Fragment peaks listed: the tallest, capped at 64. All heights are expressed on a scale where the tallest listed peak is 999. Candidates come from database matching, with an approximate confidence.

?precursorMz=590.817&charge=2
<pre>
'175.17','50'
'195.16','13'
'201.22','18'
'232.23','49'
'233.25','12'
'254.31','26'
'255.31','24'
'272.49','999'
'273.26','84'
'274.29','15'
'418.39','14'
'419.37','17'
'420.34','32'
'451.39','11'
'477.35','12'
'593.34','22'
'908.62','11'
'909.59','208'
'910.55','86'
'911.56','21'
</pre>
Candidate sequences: {"[iTRAQ8plex]-NFLDDPR": "90%"}
From protein: Coiled-coil domain containing 9 (Ccdc9, M0RA86); Location: 179-185; Precursor neutral mass: 1179.619 Da
Interpreted peaks: y1 175.17 | y2-H2O 254.31 | y2 272.49 | b1 419.37 | b5 909.59 | b5 iso1 910.55

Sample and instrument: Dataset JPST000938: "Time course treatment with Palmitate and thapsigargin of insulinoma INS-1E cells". Sampled organism(s): Rattus rattus. Conditions of this sample: material: INS-1E insulinoma cells; strain: INS-1E. Digestion protease: trypsin. Fragment spectra were generated by CID and measured on LTQ Orbitrap Velos. Fragments were measured at unit resolution, so match them within 0.5 m/z.